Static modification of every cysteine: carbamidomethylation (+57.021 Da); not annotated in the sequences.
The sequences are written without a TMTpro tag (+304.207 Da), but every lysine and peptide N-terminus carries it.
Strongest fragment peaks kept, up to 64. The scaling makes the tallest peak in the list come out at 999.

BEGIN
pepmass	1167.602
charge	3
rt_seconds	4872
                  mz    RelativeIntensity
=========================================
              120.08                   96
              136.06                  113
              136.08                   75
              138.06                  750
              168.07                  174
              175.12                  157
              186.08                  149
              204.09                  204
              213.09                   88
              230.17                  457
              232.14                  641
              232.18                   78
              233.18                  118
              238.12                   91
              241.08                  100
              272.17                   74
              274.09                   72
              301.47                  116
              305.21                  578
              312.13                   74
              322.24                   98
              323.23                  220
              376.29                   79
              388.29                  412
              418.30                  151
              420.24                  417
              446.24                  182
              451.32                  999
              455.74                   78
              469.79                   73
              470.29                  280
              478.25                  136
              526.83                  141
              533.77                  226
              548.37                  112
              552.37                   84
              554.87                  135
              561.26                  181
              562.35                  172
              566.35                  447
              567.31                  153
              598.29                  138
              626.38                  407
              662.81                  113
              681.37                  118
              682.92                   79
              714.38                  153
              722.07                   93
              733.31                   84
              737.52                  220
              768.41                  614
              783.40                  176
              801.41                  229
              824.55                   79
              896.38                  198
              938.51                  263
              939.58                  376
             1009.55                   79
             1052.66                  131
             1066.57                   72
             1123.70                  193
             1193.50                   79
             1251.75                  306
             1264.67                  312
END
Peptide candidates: {"KSDLAQLGGGGGGGDDNEPTGAGISDDK": "99%"}
PTMs: only the fixed ones; Matched intensity: 43%; From protein: Deoxynucleotidyltransferase terminal-interacting protein 2 (Dnttip2, Q8R2M2); Neutral mass: 3499.784 Da
Peak assignments: 305.21 intact tag | 451.32 y_1 | 470.29 b_3 2+ | 526.83 b_4 2+ | 562.35 b_5 2+ | 566.35 y_2 | 626.38 b_6 2+ | 681.37 y_3 | 682.92 b_7 2+ | 737.52 b_1 | 768.41 y_4 | 824.55 b_2 | 938.51 y_6 | 939.58 b_3 | 1009.55 y_7 | 1052.66 b_4 | 1066.57 y_8 | 1123.70 b_5 | 1251.75 b_6 | 1264.67 y_10

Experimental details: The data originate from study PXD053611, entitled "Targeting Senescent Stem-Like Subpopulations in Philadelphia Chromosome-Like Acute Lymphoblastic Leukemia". The sample was obtained from Mus musculus. Proteolysis was carried out with trypsin. Note that the data were acquired on Q Exactive HF with HCD fragmentation.